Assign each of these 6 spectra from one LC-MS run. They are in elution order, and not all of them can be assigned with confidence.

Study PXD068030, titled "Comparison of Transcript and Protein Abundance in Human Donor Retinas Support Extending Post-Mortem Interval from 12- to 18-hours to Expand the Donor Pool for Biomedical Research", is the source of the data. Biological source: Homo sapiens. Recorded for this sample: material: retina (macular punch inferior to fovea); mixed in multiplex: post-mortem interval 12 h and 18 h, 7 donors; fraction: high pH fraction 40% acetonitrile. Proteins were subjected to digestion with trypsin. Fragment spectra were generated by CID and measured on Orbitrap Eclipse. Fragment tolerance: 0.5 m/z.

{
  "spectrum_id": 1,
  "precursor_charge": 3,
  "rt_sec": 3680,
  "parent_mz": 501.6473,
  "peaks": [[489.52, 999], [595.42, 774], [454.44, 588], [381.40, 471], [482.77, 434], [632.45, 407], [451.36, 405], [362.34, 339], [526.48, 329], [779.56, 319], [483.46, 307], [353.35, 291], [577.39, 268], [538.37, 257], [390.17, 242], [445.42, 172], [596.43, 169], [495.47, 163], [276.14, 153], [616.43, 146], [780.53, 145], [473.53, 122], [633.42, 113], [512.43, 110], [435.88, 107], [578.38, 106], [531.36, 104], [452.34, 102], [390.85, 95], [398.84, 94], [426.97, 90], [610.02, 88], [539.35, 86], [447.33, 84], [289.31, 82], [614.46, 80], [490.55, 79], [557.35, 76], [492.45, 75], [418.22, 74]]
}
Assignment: (+304.21)-ILTFQGSK(+304.21) as its M+1 isotope [99%]
Identified fragments: 353.35 y(4)-H2O++; 362.34 y(4)++; 381.40 b(4)-H2O++; 418.22 b(1)+; 426.97 y(5)-H2O++; 435.88 y(5)++; 445.42 b(5)-H2O++; 451.36 y(1)+; 452.34 y(1)+ M+1; 454.44 b(5)++; 482.77 b(6)++; 495.47 prec-H2O+++; 526.48 b(7)++; 531.36 b(2)+; 538.37 y(2)+; 539.35 y(2)+ M+1; 577.39 y(3)-H2O+; 595.42 y(3)+; 596.43 y(3)+ M+1; 614.46 b(3)-H2O+; 632.45 b(3)+; 633.42 b(3)+ M+1; 779.56 b(4)+; 780.53 b(4)+ M+1

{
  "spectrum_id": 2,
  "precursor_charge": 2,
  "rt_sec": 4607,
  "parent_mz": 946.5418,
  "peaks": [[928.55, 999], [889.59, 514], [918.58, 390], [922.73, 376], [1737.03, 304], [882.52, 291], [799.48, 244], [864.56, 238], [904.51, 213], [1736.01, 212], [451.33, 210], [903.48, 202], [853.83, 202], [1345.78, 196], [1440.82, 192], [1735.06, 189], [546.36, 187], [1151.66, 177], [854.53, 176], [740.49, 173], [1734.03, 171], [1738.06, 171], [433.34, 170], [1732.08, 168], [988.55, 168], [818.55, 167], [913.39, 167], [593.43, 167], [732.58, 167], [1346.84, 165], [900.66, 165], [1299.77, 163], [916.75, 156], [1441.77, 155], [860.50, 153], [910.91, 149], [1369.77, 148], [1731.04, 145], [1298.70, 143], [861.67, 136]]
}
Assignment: (+304.21)-QIWQQYFAAK(+304.21) as its M+1 isotope [99%]
Identified fragments: 433.34 b(1)+; 451.33 y(1)+; 546.36 b(2)+; 593.43 y(3)+; 732.58 b(3)+; 740.49 y(4)+; 860.50 b(4)+; 903.48 y(5)+; 988.55 b(5)+; 1151.66 b(6)+; 1298.70 b(7)+; 1345.78 y(8)+; 1346.84 y(8)+ M+1; 1369.77 b(8)+; 1440.82 b(9)+

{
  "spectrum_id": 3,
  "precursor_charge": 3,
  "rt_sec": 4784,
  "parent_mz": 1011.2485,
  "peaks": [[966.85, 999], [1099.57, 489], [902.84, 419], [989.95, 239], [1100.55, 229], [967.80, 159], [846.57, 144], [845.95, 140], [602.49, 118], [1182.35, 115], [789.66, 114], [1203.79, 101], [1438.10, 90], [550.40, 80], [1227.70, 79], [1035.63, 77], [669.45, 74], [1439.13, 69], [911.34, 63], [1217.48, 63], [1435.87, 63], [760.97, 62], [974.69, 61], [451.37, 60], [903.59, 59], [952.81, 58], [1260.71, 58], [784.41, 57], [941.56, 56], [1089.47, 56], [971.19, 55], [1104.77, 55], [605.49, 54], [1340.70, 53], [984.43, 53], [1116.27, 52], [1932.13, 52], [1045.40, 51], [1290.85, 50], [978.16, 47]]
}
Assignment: (+304.21)-K(+304.21)GPNVVGPYGLLQPFADAM(+15.99)K(+304.21) as its M+1 isotope [99%]
Identified fragments: 451.37 y(1)+; 550.40 y(7)++; 602.49 b(6)++; 669.45 y(3)+; 760.97 b(9)++; 784.41 y(4)+; 789.66 b(10)++; 845.95 b(11)++; 902.84 b(12)++; 966.85 b(13)++; 1099.57 y(7)+; 1100.55 y(7)+ M+1; 1104.77 b(5)+; 1203.79 b(6)+; 1217.48 b(18)++; 1227.70 y(8)+; 1260.71 b(7)+; 1290.85 b(19)++; 1340.70 y(9)+; 1435.87 y(10)-H2O+; 1932.13 b(13)+

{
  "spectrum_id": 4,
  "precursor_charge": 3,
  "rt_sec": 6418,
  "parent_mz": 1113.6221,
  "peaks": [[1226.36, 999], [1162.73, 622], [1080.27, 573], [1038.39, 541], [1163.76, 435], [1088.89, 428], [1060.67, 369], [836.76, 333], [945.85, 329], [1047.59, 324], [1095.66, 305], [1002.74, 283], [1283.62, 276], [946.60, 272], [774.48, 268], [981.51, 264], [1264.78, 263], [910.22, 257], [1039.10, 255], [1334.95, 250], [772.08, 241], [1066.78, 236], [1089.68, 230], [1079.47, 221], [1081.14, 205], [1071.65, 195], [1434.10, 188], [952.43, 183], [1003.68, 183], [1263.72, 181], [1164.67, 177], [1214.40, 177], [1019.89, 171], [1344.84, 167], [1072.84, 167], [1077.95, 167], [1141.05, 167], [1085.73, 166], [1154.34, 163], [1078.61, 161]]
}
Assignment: (+304.21)-QILDWHFANLEFANATPLSTLSLK(+304.21) as its M+1 isotope [85%]
Identified fragments: 772.08 b(10)++; 774.48 b(4)+; 836.76 b(11)++; 910.22 b(12)++; 945.85 b(13)++; 952.43 y(6)+; 1002.74 b(14)++; 1038.39 b(15)++; 1047.59 y(17)++; 1079.47 b(6)-H2O+ or b(16)-H2O++; 1088.89 b(16)++; 1162.73 y(8)+; 1163.76 y(8)+ M+1; 1263.72 y(9)+; 1334.95 y(10)+

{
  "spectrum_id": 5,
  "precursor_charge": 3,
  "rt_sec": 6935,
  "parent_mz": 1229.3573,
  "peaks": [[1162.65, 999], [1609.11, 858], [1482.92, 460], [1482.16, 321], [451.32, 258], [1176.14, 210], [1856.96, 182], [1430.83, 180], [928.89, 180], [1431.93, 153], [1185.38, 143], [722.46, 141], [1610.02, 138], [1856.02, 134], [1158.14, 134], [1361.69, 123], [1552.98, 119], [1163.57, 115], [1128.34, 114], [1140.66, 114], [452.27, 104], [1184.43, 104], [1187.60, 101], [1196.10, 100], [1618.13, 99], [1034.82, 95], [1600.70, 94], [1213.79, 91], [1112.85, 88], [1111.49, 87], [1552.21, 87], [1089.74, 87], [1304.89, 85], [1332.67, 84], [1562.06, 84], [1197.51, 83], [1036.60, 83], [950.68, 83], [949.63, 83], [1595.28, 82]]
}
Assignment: (+304.21)-LLEQGLETQNPTQVGTALQVFYNLGTLK(+304.21) as its M+2 isotope [80%]
Identified fragments: 451.32 y(1)+; 452.27 y(1)+ M+1; 722.46 y(4)+; 928.89 b(14)++; 949.63 y(6)+; 1112.85 y(7)+; 1184.43 y(19)++; 1430.83 b(10)+; 1431.93 b(10)+ M+1; 1482.16 b(24)++; 1856.02 b(14)+; 1856.96 b(14)+ M+1

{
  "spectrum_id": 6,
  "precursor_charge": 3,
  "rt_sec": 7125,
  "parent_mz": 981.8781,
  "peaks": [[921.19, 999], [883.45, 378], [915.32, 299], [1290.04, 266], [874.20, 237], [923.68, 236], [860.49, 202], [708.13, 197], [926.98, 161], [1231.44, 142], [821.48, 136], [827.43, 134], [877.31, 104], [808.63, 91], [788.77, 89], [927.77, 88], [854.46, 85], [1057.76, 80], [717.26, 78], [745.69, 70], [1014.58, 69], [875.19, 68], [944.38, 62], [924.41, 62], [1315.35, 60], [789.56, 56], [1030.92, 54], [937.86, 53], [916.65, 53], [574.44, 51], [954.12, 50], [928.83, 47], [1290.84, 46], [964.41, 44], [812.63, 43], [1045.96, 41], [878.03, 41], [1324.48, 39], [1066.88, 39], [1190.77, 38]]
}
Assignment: (+304.21)-AGVQQPVYATIGSGIVNTAFTVVSLF [60%]
Identified fragments: 808.63 b(14)-H2O++; 812.63 y(7)+; 874.20 b(15)++; 883.45 y(8)+; 923.68 b(16)++; 1057.76 b(19)-H2O++; 1066.88 b(19)++; 1231.44 b(22)-H2O++; 1290.04 b(23)++